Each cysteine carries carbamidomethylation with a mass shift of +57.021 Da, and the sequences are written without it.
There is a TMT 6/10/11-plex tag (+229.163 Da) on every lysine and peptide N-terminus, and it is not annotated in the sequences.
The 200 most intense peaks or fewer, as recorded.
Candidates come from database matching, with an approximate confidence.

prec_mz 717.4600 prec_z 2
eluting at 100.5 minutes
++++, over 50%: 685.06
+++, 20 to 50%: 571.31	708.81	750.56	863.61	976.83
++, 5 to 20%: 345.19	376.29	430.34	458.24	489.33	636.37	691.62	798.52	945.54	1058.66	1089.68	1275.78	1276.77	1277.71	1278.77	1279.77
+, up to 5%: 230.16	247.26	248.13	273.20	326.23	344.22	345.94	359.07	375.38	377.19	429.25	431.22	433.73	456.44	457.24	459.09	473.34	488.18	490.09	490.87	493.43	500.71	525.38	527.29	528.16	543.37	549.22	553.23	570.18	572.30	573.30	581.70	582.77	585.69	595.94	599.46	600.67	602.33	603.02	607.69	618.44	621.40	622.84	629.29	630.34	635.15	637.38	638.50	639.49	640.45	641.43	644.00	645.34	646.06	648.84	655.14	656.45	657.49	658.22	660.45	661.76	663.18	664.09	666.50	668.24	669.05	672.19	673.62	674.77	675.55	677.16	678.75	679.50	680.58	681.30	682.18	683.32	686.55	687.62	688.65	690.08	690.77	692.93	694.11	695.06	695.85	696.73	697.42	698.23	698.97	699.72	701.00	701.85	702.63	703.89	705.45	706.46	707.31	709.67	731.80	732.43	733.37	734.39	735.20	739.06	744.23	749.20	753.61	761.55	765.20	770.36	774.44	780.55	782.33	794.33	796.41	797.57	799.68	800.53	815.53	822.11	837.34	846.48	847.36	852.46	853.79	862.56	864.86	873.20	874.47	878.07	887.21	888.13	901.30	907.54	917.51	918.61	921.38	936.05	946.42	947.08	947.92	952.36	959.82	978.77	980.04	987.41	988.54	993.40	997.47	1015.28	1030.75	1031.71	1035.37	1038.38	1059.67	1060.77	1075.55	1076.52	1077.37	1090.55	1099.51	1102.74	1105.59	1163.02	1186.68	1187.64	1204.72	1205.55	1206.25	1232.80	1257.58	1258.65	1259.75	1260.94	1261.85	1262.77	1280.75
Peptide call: DILINFLK - 99%
Molecular formula: C63[13C]8H118N12[15N]2O16; Calculated monoisotopic mass: 1432.9059 Da; Precursor mass error: -0.3 ppm; Intensity explained: 41%; Backbone bonds with an ion: 7 of 7; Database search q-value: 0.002; Protein match: N-acetylneuraminate lyase (NPL, Q9BXD5); Position in protein: 122-129; Stretches of unproven order: none
Peaks accounted for: 376.29 is y1 +K, 489.33 is y2 +L, 636.37 is y3 +F, 750.56 is y4 +N, 863.61 is y5 +I, 1089.68 is y7 +IL, 345.19 is b1 +D, 458.24 is b2 +I, 571.31 is b3 +L, 798.52 is b5 +IN, 945.54 is b6 +F, 1058.66 is b7 +L, 733.37 is y4-NH3, 430.34 is a2, 543.37 is a3, 656.45 is a4, 917.51 is a6, 377.19 is y1 M+1, 459.09 is b2 M+1, 572.30 is b3 M+1, 637.38 is y3 M+1, 734.39 is y4-NH3 M+1, 799.68 is b5 M+1, 946.42 is b6 M+1, 1059.67 is b7 M+1, 1090.55 is y7 M+1

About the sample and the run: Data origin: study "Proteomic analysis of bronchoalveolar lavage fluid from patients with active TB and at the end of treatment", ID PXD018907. Sample from Homo sapiens. Experimental condition: material: bronchoalveolar lavage fluid supernatant; mixed groups: active TB pretreatment and end of treatment in one TMT set; extract: albumin and IgG depleted, C18 StageTip fractionated peptides; fraction: fraction 9. Digestion of the proteins employed trypsin. Acquisition: CID on Orbitrap Fusion Lumos. Fragment m/z values are accurate only to about 0.5.